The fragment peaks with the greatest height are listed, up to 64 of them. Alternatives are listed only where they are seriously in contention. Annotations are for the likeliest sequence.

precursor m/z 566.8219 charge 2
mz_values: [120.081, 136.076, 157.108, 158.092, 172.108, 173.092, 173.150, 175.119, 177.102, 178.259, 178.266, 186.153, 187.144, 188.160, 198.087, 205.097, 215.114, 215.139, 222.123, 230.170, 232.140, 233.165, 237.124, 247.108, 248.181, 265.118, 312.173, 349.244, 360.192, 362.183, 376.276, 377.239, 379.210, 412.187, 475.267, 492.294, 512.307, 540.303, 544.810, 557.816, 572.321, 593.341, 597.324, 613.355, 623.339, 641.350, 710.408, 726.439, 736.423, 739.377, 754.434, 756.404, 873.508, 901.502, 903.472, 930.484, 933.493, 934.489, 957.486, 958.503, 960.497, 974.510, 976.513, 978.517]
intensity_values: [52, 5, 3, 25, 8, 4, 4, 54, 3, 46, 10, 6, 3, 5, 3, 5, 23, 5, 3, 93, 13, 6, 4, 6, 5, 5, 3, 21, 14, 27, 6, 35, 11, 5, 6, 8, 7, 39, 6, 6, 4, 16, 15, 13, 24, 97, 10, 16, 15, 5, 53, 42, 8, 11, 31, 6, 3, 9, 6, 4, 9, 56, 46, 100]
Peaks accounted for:
b3	641.350
tag ion	230.170
y1	175.119
b4	754.434
imm(F)	120.081
y6	756.404
b2	540.303
b1	377.239
y3-17	362.183
y1-17	158.092
b3-18	623.339
y2-17	215.114
a1	349.244
y5	593.341
a4	726.439
b4-18	736.423
a3	613.355
y2	232.140
y3	379.210
b5	901.502
y4	492.294
a5	873.508
a2	512.307
int YT-18	247.108
prec-18(2+)	557.816
y4-17	475.267
int YT	265.118
int FG	205.097
imm(Y)	136.076
int TL	215.139
y6-17	739.377
int YT-28	237.124
y1-18	157.108
int FG-28	177.102
int TL-28	187.144
Candidates, best first:
1. [TMT6plex]-FYTLFGR (99%)
Formula: C53[13C]4H82N11[15N]O12
Calculated monoisotopic mass: 1131.6280 Da
Share of listed intensity explained: 64%
Backbone bonds with an ion: 6 of 6
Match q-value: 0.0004
Neutral mass: 1131.629 Da

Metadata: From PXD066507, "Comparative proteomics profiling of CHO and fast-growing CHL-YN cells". The sample analysed here came from Cricetulus griseus. Digestion protease: trypsin. Tandem mass spectra were obtained on Orbitrap Fusion Lumos by means of HCD fragmentation.